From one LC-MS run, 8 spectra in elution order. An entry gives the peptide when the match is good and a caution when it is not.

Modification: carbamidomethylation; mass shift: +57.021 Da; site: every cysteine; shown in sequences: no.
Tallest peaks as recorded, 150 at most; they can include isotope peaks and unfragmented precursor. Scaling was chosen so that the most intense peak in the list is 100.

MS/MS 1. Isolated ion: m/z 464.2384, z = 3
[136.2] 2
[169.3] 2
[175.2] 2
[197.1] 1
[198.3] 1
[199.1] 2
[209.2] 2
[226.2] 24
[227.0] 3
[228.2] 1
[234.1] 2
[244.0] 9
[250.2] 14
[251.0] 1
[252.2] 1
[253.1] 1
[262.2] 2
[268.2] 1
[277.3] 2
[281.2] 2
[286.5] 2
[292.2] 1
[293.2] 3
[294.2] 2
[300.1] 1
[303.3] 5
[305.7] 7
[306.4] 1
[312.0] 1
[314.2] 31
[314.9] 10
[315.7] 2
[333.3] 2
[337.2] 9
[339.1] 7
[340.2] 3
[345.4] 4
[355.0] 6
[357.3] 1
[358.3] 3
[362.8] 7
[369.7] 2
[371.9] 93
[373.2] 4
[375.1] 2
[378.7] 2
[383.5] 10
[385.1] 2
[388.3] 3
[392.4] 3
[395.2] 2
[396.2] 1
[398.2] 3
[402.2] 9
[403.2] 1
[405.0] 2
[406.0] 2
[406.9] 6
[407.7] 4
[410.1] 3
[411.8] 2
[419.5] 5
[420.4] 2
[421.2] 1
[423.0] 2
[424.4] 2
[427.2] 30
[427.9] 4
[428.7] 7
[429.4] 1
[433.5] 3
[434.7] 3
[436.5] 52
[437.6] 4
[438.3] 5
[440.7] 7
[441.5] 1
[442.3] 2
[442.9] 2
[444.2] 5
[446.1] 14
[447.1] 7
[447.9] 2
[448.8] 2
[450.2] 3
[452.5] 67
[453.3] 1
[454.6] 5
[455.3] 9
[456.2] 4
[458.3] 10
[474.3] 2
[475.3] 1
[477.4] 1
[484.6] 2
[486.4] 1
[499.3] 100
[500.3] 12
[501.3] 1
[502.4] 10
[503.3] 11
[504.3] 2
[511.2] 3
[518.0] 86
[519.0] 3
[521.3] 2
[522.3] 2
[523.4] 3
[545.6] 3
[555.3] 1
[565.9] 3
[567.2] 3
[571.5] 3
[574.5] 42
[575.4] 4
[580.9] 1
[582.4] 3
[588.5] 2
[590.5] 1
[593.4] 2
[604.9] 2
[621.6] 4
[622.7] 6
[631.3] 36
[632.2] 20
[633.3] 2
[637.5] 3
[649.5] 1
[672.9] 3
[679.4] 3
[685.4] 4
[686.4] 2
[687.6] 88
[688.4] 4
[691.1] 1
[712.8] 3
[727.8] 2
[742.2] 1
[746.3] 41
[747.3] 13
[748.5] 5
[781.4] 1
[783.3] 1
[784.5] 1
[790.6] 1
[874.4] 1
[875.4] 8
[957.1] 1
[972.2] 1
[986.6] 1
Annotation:
303.3 → y2 +QR
402.2 → y3 +V
499.3 → y4 +P
250.2 → y4 2+
314.2 → y5 2+ +K
371.9 → y6 2+ +D
436.5 → y7 2+ +E
518.0 → y8 2+ +Y
574.5 → y9 2+ +L
383.5 → y9 3+
244.0 → b2 +QD
427.2 → y7-H2O 2+
226.2 → b2-H2O
502.4 → b4-H2O
503.3 → b4-NH3
746.3 → b6-H2O
875.4 → b7-NH3
458.3 → precursor-H2O 3+
403.2 → y3 M+1
500.3 → y4 M+1
504.3 → b4-NH3 M+1
747.3 → b6-H2O M+1
Best match: QDLYEDKPVQR (confident)
Precursor mass error: +3.3 ppm
Share of listed intensity explained: 52%
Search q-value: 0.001
Source protein: Elongation factor 2 (Tb10.70.2650, Q38BE4)
Position in protein: 424-434

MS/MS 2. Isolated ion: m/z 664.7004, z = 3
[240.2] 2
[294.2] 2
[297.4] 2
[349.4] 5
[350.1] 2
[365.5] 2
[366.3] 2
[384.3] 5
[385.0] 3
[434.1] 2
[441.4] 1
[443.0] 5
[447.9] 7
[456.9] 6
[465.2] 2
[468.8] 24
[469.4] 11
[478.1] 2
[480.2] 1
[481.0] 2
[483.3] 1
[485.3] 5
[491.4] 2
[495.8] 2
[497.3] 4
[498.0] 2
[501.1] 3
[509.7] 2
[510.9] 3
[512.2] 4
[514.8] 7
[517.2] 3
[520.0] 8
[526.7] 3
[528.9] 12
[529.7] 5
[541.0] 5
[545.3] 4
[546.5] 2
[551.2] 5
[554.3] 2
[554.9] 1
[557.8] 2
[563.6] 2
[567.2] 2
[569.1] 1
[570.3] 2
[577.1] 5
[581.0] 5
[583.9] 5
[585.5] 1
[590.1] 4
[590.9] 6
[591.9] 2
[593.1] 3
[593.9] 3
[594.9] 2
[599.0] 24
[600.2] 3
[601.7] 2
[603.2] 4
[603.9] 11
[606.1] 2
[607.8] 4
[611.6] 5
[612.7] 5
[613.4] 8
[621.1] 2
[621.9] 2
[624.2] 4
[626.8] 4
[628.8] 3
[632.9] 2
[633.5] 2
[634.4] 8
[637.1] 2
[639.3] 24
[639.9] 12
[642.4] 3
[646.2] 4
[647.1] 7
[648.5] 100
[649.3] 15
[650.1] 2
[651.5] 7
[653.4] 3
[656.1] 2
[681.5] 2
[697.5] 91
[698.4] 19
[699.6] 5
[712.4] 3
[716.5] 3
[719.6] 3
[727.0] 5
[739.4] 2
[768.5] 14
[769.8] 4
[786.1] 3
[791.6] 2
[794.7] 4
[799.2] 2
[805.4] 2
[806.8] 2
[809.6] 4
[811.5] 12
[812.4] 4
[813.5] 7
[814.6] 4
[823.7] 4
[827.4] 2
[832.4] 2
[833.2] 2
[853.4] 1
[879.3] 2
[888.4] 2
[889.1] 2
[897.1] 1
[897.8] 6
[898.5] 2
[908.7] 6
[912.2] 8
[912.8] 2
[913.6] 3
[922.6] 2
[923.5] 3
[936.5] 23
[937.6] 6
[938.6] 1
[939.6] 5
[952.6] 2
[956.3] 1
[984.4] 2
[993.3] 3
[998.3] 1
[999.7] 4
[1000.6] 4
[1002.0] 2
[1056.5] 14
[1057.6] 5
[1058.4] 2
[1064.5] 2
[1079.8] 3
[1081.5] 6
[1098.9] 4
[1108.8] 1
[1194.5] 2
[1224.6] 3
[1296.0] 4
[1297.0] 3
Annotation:
697.5 → y7
768.5 → y8 +A
936.5 → y10 +PA
468.8 → y10 2+
599.0 → y18 3+
813.5 → b7
1056.5 → b10 +VSG
528.9 → b10 2+
1224.6 → b12 +PA
648.5 → b13 2+ +A
520.0 → b10-H2O 2+
603.9 → b12-H2O 2+
639.3 → b13-H2O 2+
698.4 → y7 M+1
814.6 → b7 M+1
937.6 → y10 M+1
1057.6 → b10 M+1
Best match: TPPKEFIVSGPAAPGPVEAK (confident)
Precursor mass error: +3.3 ppm
Share of listed intensity explained: 46%
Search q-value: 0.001
Source protein: RNA editing 3' exouridylylase MP99 (Tb10.70.3850, Q38BP2)
Position in protein: 139-158

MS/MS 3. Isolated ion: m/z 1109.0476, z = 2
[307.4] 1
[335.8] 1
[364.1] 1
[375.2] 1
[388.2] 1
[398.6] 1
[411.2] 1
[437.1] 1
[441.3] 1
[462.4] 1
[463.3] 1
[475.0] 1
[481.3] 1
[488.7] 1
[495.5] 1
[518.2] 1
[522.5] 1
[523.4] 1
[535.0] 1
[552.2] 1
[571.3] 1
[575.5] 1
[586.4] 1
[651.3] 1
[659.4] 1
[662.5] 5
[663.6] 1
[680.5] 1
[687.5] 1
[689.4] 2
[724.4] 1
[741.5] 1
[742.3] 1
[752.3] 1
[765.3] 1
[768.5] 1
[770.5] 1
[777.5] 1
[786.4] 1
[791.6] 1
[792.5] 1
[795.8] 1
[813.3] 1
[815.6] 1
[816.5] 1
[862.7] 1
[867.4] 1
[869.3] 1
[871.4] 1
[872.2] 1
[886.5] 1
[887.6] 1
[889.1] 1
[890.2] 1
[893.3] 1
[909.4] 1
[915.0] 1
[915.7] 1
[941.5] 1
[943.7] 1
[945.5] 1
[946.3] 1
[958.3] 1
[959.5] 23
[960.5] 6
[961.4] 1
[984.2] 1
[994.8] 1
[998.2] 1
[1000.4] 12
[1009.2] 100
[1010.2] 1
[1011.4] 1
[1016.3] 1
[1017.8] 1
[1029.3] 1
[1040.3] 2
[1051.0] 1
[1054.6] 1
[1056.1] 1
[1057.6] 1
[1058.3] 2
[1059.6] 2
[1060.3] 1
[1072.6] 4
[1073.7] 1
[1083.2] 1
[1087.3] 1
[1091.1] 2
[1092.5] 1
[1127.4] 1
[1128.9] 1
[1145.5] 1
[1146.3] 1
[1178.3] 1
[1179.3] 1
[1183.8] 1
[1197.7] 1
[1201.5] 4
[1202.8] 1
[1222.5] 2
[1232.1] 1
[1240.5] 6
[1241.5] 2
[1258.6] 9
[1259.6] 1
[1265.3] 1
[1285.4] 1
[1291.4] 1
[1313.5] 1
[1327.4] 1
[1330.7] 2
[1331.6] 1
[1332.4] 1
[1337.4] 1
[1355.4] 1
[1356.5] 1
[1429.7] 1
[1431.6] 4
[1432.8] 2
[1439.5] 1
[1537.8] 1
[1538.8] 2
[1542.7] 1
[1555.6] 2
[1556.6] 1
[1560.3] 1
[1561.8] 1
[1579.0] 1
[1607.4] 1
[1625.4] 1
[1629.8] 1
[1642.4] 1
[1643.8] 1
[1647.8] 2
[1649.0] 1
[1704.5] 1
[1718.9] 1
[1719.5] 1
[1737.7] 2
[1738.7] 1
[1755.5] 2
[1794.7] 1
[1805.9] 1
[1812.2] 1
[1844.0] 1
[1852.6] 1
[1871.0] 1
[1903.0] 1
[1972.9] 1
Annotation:
662.5 → y6
959.5 → y9 +PAE
1072.6 → y10 +L
1201.5 → y11 +E
1330.7 → y12 +E
1431.6 → y13 +T
1009.2 → y20 2+
1258.6 → b13
1555.6 → b16 +PAE
1240.5 → b13-H2O
1000.4 → y20-H2O 2+ or y20-NH3 2+
663.6 → y6 M+1
1073.7 → y10 M+1
1241.5 → b13-H2O M+1
1259.6 → b13 M+1
1331.6 → y12 M+1
1432.8 → y13 M+1
1556.6 → b16 M+1
Best match: VTPGGSASETEELPAESISLDK (confident)
Precursor mass error: +5.0 ppm
Share of listed intensity explained: 70%
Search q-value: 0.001
Source protein: Aminopeptidase (Tb11.02.1070, Q386F5)
Position in protein: 62-83

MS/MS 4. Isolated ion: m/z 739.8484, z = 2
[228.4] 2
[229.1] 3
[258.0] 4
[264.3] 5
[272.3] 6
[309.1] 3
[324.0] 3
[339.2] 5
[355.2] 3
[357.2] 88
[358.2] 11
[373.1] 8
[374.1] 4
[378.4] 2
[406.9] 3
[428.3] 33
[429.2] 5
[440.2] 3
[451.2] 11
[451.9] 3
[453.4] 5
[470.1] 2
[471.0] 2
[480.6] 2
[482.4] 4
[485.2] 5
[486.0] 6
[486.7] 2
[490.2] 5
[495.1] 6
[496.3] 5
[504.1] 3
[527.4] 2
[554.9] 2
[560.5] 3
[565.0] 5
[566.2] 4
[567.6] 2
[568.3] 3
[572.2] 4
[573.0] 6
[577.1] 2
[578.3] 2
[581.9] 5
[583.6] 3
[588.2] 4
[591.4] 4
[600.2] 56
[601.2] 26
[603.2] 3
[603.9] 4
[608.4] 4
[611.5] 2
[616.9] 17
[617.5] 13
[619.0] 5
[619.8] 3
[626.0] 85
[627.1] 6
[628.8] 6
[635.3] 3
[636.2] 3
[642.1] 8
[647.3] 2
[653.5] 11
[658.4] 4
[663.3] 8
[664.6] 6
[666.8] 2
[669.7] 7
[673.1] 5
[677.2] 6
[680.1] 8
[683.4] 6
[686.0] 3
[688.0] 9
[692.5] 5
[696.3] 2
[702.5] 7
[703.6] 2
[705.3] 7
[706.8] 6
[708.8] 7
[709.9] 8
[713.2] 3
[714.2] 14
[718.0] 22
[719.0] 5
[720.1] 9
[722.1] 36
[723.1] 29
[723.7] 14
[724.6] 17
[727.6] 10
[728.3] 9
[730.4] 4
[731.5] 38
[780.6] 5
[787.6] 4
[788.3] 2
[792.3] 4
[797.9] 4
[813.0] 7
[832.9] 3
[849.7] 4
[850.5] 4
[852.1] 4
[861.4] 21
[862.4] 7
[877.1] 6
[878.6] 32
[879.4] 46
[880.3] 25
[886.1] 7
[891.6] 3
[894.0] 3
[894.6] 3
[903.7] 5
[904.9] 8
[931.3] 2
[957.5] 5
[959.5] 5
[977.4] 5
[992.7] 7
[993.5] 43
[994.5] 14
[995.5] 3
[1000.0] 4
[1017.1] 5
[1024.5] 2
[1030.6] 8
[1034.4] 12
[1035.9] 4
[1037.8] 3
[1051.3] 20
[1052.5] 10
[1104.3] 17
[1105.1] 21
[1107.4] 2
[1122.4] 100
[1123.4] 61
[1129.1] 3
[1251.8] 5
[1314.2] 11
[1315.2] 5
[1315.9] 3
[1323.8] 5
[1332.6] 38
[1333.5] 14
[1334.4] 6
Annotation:
993.5 → y8
1122.4 → y9 +E
357.2 → b3 +REA
470.1 → y4-NH3
1104.3 → y9-H2O
600.2 → b5-NH3
258.0 → a2
358.2 → b3 M+1
601.2 → b5-NH3 M+1
994.5 → y8 M+1
1123.4 → y9 M+1
Best match: REAEMSCQLQAR (likely)

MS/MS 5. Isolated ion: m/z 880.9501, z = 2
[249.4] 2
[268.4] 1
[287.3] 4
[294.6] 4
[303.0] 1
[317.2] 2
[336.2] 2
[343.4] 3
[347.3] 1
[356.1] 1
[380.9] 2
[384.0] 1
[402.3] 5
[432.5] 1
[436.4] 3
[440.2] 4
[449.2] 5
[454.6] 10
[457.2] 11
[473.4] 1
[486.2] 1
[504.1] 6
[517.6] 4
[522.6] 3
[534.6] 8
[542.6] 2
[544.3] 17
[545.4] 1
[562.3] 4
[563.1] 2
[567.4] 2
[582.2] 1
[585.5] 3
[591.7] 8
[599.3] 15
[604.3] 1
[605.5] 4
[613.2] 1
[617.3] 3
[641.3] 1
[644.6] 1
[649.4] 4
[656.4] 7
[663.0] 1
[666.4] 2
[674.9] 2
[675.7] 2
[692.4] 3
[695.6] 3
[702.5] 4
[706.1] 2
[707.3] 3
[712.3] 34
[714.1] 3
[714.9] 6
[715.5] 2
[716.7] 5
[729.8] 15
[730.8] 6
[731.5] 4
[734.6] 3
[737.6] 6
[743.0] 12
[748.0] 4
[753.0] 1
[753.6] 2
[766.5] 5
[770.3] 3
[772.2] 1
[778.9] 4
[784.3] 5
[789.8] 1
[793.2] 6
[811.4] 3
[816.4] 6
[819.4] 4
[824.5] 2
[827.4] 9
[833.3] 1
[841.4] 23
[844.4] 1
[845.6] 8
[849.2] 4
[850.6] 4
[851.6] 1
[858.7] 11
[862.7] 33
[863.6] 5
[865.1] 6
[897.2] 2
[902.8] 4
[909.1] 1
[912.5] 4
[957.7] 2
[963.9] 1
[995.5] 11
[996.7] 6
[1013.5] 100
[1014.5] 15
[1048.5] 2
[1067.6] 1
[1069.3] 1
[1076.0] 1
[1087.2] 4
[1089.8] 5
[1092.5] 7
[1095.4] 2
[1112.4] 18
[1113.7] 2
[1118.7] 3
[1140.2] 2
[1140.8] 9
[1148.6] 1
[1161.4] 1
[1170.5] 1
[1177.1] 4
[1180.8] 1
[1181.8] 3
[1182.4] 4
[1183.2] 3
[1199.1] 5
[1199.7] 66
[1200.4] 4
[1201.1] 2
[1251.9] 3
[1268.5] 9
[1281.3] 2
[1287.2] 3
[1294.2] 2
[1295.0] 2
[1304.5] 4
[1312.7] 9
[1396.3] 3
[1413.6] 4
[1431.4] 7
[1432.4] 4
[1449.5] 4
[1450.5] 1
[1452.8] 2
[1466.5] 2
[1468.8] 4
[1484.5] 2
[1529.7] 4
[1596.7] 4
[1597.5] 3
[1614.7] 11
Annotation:
457.2 → y3 +YFK
656.4 → y5 +AQ
784.3 → y6 +Q
841.4 → y7 +G
1013.5 → y9 +DG
1112.4 → y10 +V
1199.7 → y11 +S
1312.7 → y12 +L
1413.6 → y13 +T
707.3 → y13 2+
743.0 → y14 2+ +A
449.2 → b4
562.3 → b5 +L
649.4 → b6 +S
1614.7 → b15
440.2 → y3-NH3
995.5 → y9-H2O
544.3 → b5-H2O
1596.7 → b15-H2O
545.4 → b5-H2O M+1
563.1 → b5 M+1
1014.5 → y9 M+1
1597.5 → b15-H2O M+1
Best match: YIATLSVDGGQAQYFK (confident)
Precursor mass error: +4.3 ppm
Share of listed intensity explained: 41%
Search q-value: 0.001
Source protein: Aconitate hydratase (Tb10.61.2880, Q388J9)
Position in protein: 21-36

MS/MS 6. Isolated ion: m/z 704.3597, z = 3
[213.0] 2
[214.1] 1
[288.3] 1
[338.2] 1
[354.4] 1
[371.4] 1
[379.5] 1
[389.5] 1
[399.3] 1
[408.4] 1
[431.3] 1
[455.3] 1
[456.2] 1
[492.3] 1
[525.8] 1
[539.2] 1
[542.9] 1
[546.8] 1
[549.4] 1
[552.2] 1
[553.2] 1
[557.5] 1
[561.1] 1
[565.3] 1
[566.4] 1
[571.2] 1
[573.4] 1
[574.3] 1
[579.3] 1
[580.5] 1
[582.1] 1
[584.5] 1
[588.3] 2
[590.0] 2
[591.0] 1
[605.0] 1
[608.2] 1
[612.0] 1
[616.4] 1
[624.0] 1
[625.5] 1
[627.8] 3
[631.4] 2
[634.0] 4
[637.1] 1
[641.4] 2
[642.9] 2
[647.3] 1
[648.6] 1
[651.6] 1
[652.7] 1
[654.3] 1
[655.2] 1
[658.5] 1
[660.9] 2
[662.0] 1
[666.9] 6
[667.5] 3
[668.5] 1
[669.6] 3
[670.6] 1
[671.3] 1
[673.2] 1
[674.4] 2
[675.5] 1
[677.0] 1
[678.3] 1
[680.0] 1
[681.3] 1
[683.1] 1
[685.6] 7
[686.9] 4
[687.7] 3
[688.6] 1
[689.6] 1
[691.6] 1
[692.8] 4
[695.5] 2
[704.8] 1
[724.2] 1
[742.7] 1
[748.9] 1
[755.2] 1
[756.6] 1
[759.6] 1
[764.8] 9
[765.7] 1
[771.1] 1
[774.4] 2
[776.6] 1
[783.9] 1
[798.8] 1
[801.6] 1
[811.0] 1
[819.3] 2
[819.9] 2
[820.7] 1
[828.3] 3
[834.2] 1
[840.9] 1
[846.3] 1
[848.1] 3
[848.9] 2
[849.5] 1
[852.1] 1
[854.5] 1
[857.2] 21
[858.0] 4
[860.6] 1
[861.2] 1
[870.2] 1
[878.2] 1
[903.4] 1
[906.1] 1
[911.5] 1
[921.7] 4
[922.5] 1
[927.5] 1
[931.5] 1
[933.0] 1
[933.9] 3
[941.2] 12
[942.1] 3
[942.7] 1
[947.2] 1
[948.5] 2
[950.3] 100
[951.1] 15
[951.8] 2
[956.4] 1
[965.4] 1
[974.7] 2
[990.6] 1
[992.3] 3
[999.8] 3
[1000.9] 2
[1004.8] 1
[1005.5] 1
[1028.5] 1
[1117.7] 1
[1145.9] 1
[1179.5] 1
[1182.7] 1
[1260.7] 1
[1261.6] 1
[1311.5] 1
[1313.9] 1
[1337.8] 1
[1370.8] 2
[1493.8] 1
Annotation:
774.4 → y6
764.8 → y13 2+
828.3 → y14 2+ +Q
857.2 → y15 2+ +G
921.7 → y16 2+ +E
950.3 → y17 2+ +G
999.8 → y18 2+ +V
666.9 → y18 3+
669.6 → b13 2+
848.1 → y15-H2O 2+
941.2 → y17-H2O 2+
667.5 → b7-H2O
668.5 → b7-H2O M+1
Best match: IVGEGQTGPFTIHWPTNEK (confident)
Precursor mass error: +4.2 ppm
Share of listed intensity explained: 50%
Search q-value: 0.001
Source protein: Aconitate hydratase (Tb10.61.2880, Q388J9)
Position in protein: 736-754

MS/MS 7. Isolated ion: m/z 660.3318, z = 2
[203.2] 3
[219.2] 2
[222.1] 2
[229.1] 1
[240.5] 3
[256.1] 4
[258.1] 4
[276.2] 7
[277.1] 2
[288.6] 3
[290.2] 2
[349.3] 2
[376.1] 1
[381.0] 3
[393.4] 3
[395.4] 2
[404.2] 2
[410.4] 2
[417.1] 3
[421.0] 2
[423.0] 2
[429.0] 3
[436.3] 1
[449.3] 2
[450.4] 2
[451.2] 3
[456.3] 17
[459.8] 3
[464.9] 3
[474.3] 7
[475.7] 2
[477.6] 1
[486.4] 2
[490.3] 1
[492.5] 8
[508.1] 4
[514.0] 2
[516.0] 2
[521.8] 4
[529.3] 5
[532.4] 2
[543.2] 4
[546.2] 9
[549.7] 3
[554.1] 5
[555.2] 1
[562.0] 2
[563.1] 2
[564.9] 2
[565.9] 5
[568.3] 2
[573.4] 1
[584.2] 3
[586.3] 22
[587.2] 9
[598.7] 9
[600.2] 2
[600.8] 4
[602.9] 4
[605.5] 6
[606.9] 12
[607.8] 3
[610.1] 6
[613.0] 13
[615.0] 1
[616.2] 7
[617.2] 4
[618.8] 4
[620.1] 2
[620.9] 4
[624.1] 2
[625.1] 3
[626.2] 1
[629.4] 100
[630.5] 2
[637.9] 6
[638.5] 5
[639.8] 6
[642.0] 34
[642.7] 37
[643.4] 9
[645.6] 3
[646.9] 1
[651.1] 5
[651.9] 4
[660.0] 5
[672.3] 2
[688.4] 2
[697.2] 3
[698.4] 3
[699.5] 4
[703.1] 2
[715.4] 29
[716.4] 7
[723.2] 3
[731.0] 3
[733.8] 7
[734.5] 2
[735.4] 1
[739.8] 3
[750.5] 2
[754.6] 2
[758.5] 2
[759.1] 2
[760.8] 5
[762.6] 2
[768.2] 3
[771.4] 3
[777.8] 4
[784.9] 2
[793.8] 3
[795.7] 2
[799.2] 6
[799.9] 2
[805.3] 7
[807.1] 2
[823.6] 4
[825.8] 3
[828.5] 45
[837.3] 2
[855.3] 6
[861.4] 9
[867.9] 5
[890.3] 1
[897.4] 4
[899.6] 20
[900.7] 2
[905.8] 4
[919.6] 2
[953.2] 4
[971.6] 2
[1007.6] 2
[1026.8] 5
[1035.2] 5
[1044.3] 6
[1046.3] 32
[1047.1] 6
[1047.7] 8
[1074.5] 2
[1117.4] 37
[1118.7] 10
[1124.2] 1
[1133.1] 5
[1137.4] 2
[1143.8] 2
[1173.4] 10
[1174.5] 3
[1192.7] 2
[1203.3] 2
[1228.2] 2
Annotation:
276.2 → y2 +EK
586.3 → y4 +YF
715.4 → y5 +E
828.5 → y6 +L
899.6 → y7 +A
1046.3 → y8 +F
1117.4 → y9 +A
203.2 → b2 +TT
605.5 → b6
897.4 → b8 +EY
1173.4 → b10 +FE
256.1 → b3-H2O
474.3 → b5-H2O
587.2 → y4 M+1
900.7 → y7 M+1
1174.5 → b10 M+1
Best match: TTAFALEYFEK (confident)
Precursor mass error: +3.4 ppm
Share of listed intensity explained: 27%
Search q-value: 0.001
Source protein: Aminopeptidase (Tb03.48K5.390, Q582Q6)
Position in protein: 237-247

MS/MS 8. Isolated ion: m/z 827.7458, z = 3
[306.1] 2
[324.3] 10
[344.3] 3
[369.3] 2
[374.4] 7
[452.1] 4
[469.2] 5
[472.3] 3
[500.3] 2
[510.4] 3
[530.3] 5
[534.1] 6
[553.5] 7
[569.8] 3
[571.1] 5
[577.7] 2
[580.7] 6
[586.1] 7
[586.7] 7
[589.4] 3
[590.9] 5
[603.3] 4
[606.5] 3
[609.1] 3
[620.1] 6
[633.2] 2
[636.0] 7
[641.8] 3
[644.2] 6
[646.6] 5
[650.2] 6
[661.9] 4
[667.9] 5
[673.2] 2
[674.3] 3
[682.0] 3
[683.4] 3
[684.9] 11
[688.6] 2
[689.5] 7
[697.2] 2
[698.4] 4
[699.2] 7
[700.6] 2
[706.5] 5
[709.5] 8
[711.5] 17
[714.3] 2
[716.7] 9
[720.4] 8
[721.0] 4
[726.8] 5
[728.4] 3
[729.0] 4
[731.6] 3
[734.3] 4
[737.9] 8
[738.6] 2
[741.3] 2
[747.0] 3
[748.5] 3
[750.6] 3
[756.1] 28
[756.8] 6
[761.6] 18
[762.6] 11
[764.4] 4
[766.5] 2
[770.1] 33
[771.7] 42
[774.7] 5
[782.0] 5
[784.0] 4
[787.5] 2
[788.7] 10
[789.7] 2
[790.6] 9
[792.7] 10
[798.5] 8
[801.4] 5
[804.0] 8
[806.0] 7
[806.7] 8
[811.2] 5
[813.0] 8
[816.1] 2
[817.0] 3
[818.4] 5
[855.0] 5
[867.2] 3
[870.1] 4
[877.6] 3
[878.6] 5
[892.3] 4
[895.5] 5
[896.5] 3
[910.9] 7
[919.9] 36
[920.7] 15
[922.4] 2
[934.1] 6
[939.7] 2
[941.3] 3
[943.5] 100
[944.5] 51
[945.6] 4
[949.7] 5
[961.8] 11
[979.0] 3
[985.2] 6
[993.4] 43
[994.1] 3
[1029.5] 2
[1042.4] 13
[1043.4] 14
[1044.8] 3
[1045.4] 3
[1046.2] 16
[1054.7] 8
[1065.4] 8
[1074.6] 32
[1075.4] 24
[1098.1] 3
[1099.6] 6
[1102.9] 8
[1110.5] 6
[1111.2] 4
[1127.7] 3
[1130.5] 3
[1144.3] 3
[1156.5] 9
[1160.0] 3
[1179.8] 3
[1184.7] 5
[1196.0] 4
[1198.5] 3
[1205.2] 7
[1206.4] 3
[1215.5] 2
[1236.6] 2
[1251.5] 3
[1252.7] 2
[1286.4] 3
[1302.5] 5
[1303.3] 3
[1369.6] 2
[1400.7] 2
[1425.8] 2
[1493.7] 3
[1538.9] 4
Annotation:
374.4 → y3 +INK
943.5 → y8
1042.4 → y9 +V
1179.8 → y10 +H
919.9 → y17 2+
993.4 → y18 2+ +M[Oxidation]
1074.6 → y19 2+ +Y
716.7 → y19 3+
1156.5 → y20 2+ +Y
644.2 → b5
1045.4 → b9
1215.5 → b11 +AV
1302.5 → b12 +S
770.1 → b14 2+ +HV
1054.7 → b19 2+
711.5 → b13-H2O 2+
944.5 → y8 M+1
1303.3 → b12 M+1
Best match: LGYYM[Oxidation]ENASAVSHVPFLPDINK (confident)
Precursor mass error: +4.4 ppm
Share of listed intensity explained: 35%
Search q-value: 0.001
Source protein: Heat shock protein, putative (Tb10.389.0880, Q388X2)
Position in protein: 410-431

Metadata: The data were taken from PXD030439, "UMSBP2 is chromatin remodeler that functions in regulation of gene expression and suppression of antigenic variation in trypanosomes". The analysed material came from Trypanosoma brucei. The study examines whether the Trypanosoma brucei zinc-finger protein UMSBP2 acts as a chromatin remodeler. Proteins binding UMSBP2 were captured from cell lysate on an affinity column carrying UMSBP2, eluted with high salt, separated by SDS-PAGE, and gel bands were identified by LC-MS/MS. The sample: material: cell lysate; treatment: affinity pull-down with TbUMSBP2 bait; extract: high-salt eluate, SDS-PAGE gel band, tryptic digest. The sample was digested using trypsin. Peptides were fragmented with CID and the spectra were recorded on LTQ Orbitrap. Fragment tolerance: 0.5 m/z.